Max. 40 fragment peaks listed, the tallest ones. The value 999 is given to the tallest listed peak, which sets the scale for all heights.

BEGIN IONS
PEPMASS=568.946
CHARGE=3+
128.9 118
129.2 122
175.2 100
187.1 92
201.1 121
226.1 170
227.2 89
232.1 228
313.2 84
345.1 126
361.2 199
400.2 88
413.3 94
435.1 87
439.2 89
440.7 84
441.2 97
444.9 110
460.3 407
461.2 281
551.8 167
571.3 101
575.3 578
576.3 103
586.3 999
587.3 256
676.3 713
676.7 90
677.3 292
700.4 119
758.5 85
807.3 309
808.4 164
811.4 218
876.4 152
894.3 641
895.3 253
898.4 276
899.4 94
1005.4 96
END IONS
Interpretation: KLSAGEPQSMTDVEGR (very strong, 99%)
Modifications: none | Molecular formula: C69H117N21O27S | Monoisotopic mass: 1703.8148 Da | Intensity explained: 72% | Bond coverage: 10 of 15 | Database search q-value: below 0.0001 | Observed mass: 1703.816 Da
Fragment annotation:
175.2  y1
201.1  b4 2+
232.1  y2
361.2  y3
400.2  b4
440.7  b9-H2O 2+
460.3  y4
575.3  y5
576.3  y5 13C
586.3  b6
587.3  b6 13C
676.3  y6
807.3  y7
808.4  y7 13C
811.4  b8
876.4  y8-H2O
894.3  y8
895.3  y8 13C
898.4  b9
899.4  b9 13C
1005.4  y9-NH3

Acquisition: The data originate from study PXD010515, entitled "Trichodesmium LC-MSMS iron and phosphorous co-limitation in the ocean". Organism of origin: Trichodesmium erythraeum IMS101. Sample details: strain: IMS101. Proteins were subjected to digestion with trypsin. The measurements were made on Orbitrap Fusion. Expect fragment mass errors of up to 0.5 m/z.